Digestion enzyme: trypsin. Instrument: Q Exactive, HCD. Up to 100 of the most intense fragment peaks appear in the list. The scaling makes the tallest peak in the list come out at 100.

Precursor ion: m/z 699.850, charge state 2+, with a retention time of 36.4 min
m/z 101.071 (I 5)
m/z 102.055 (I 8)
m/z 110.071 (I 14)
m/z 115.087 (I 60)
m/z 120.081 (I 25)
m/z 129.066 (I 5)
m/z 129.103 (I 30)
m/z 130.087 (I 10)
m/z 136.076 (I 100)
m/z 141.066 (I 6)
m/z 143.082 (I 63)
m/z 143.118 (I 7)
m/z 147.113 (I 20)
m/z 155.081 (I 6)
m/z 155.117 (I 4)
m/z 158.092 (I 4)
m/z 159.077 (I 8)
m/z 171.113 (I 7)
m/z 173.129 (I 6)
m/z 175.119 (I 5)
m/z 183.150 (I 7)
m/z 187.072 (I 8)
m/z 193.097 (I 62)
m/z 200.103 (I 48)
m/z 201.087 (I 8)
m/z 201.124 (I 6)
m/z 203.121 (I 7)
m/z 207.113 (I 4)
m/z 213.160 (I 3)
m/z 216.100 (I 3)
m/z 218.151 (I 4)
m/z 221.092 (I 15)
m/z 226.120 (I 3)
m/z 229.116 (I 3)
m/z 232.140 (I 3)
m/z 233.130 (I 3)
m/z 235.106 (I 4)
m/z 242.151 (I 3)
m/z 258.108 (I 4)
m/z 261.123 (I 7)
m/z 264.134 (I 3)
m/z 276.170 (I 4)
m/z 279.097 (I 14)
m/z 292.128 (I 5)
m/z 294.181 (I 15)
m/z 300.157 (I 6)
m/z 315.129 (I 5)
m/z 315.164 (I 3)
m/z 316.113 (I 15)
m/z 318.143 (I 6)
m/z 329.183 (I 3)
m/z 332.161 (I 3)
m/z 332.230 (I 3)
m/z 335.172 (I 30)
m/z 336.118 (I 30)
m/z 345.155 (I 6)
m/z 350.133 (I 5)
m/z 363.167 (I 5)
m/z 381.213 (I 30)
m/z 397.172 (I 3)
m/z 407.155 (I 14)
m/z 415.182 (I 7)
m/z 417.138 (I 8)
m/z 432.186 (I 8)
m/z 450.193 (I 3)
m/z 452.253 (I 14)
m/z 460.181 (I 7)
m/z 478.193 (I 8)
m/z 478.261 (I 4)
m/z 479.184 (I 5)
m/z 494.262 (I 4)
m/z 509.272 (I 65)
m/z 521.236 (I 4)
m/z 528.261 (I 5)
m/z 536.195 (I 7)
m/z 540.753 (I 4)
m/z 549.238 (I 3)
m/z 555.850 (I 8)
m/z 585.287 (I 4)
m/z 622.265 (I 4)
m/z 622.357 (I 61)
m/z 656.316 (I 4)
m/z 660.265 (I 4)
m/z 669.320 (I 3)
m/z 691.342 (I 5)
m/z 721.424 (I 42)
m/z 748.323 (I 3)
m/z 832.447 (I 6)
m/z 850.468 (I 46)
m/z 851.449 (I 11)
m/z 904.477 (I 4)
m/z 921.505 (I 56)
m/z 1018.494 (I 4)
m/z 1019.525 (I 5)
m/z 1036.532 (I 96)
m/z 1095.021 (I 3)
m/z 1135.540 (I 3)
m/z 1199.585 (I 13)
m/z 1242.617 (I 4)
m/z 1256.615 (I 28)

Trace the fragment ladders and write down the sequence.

Charge 2+ and m/z 699.850 put the neutral mass of the precursor at 1397.685 Da.

y series, C-terminal end first, starting from the mass of water plus a proton (19.018):
y1 147.113: +128.095 = K
y2 294.181: +147.068 = F
y3 381.213: +87.032 = S
y4 452.253: +71.040 = A
y5 509.272: +57.019 = G
y6 622.357: +113.085 = L/I
y7 721.424: +99.067 = V
y8 850.468: +129.044 = E
y9 921.505: +71.037 = A
y10 1036.532: +115.027 = D
y11 1199.585: +163.053 = Y
y12 1256.615: +57.030 = G
Remainder from the last y ion to MH+: 142.08 = possibly A + A

Series: b; read from: N-terminus; start: a proton (1.007):
b2 143.082: +142.075 = possibly A + A
b3 200.103: +57.021 = G
b4 363.167: +163.064 = Y
b5 478.193: +115.026 = D
b? 1018.494: +540.301 = residues not identified by this step
From: last b ion; to: whole peptide (MH+ - H2O); difference: 362.19 = residues not identified by this step

So far the sequence reads [gap 142.075]GYDAEVLGASFK, with masses in place of the unread parts. Read L as L or I.

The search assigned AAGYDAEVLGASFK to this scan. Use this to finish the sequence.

AA accounts for the 142.075 gap (calc. 142.074).
The whole peptide comes to 1397.683 Da, against 1397.685 measured.

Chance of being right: 99%
Peak labels:
y(1)	147.113
y(2)	294.181
y(3)	381.213
y(4)	452.253
y(5)	509.272
y(6)	622.357
y(7)	721.424
y(8)	850.468
y(9)	921.505
y(10)	1036.532
y(11)	1199.585
y(12)	1256.615
b(2)	143.082
b(3)	200.103
b(4)	363.167
b(5)	478.193
b(11)	1018.494
y(1)-H2O	129.103
y(1)-NH3	130.087
y(2)-H2O	276.170
y(9)-NH3	904.477
b(4)-H2O	345.155
b(5)-H2O	460.181
b(7)-H2O	660.265
a(2)	115.087
a(4)	335.172
prec-NH3++	691.342
internal-AG-CO	101.071
internal-AG	129.066
internal-AS-H2O	141.066
internal-LG-CO	143.118
internal-AS	159.077
internal-LG	171.113
internal-DA	187.072
internal-GY-CO	193.097
internal-AE	201.087
internal-SF-CO	207.113
internal-VL	213.160
internal-GAS	216.100
internal-GY	221.092
internal-SF	235.106
internal-LGA	242.151
internal-YD	279.097
internal-AGY	292.128
internal-AEV	300.157
internal-DAE	316.113
internal-LGAS	329.183
internal-GYD	336.118
internal-YDA	350.133
internal-AGYD	407.155
internal-DAEV	415.182
immonium E	102.055
immonium F	120.081
immonium Y	136.076